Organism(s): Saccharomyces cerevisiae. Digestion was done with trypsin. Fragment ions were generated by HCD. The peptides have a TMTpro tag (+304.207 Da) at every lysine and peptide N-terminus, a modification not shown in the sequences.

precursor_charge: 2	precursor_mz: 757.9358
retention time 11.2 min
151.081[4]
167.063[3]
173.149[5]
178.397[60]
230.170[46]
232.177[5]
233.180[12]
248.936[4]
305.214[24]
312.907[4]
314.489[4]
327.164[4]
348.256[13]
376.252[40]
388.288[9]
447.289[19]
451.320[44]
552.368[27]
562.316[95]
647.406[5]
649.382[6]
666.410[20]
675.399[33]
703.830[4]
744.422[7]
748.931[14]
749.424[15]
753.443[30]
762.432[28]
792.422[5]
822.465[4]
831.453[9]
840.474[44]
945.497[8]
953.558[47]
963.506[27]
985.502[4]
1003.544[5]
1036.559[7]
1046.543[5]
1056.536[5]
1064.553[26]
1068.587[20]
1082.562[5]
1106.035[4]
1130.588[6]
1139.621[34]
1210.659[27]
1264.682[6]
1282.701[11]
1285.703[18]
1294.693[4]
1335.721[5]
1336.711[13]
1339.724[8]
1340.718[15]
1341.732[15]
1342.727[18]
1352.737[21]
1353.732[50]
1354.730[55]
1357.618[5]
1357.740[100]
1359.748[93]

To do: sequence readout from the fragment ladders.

Precursor at m/z 757.9358 and 2+, hence neutral mass 1513.857 Da.

y series read C-terminus first; origin at water plus a proton (19.018):
y1 451.320: +432.302 = K(+304.21)
y2 552.368: +101.048 = T
y3 666.410: +114.042 = N
y4 753.443: +87.033 = S
y5 840.474: +87.031 = S
y6 953.558: +113.084 = L/I
y7 1068.587: +115.029 = D
y8 1139.621: +71.034 = A
From the last y ion up to MH+: 375.24 = A with the terminal +304.21

b ladder (N-terminus first), start = proton (1.007):
b1 376.252: +375.245 = A with the terminal +304.21
b2 447.289: +71.037 = A
b3 562.316: +115.027 = D
b4 675.399: +113.083 = L/I
b5 762.432: +87.033 = S
b7 963.506: +201.074 = a gap (could be N + S, in either order)
b8 1064.553: +101.047 = T
From: last b ion; to: whole peptide (MH+ - H2O); difference: 432.30 = K(+304.21)

Peptide: AADLSSNTK | calculated mass: 1513.860 Da. The masses do not tell L from I, so that choice is not read from the ladders.

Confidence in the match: high, 99%
Assigned peaks: 451.320: y1; 552.368: y2; 666.410: y3; 753.443: y4; 840.474: y5; 953.558: y6; 1068.587: y7; 1139.621: y8; 376.252: b1; 447.289: b2; 562.316: b3; 675.399: b4; 762.432: b5; 963.506: b7; 1064.553: b8; 649.382: y3-17; 822.465: y5-18; 744.422: b5-18; 831.453: b6-18; 945.497: b7-18; 1046.543: b8-18; 348.256: a1; 647.406: a4; 1036.559: a8; 748.931: p-18^2; 749.424: p-17^2; 305.214: whole tag